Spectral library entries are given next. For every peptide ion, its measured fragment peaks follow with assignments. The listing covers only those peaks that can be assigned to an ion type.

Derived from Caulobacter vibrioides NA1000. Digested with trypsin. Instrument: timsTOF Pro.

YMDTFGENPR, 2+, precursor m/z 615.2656
267.115; 373 (a2) / 386.212; 125 (y3) / 410.142; 85 (b3) / 515.257; 86 (y4) /
572.276; 674 (y5) / 606.750; 53 (prec-NH3^2) / 719.348; 605 (y6) / 820.390; 244 (y7) /
917.407; 164 (y8-H2O) / 935.425; 1000 (y8) / 1066.464; 217 (y9)
Probability: 99%